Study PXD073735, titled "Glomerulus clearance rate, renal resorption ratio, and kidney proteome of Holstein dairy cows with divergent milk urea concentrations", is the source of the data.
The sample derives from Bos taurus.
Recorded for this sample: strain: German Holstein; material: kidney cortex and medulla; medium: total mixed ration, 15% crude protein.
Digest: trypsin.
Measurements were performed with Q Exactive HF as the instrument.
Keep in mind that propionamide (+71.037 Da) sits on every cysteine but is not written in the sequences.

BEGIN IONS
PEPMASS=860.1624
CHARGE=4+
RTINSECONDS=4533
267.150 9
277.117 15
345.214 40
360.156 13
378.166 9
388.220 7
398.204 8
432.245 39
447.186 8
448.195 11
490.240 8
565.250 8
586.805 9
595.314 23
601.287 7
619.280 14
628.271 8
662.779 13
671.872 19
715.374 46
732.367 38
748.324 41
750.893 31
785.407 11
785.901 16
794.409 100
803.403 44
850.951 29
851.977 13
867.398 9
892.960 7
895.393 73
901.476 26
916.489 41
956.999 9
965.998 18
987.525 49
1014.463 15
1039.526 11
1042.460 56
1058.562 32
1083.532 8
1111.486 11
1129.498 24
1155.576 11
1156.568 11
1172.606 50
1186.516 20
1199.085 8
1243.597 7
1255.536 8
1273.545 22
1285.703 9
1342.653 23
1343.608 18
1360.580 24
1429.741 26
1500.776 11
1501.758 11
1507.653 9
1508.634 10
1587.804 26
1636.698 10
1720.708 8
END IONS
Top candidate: FRGEEEFFSGSSFETISASGLNAALAHYSPTK
Assignment confidence: almost certain, 99%
Close rivals: none close
Mods: none
Chemical formula: C154H225N39O51
Calculated mass: 3436.6212 Da
Precursor error: -0.2 ppm
Intensity explained: 84%
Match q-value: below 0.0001
Taxon: Bos taurus
Order not shown by the fragments: F1-E4, S19-L21, P30-K32
Identified fragments: y16++ 794.41; b7+ 895.39; b8+ 1042.46; y11+ 1172.61; y9+ 987.53; y14++ 715.37; y7+ 803.40; y8+ 916.49; b6+ 748.32; y3+ 345.21; y4+ 432.25; y6+ 732.37; y10+ 1058.56; y15++ 750.89; y17++ 850.95; y18++ 901.48; y16+ 1587.80; y14+ 1429.74; b12+ 1360.58; b9+ 1129.50; y5+ 595.31; b11+ 1273.55; b10+ 1186.52; y19++ 966.00; y16-NH3++ 785.90; int. EF 277.12; a8+ 1014.46; b5+ 619.28; int. FET-H2O 360.16; y20++ 1039.53; y11-NH3+ 1155.58; b9-H2O+ 1111.49; y15+ 1500.78; b14+ 1636.70; y11++ 586.81; b13+ 1507.65; a7+ 867.40; y19-H2O++ 957.00; int. FET 378.17; b11-H2O++ 628.27; b15-NH3+ 1720.71; b4+ 490.24; b9++ 565.25; b11-H2O+ 1255.54; y18-NH3++ 892.96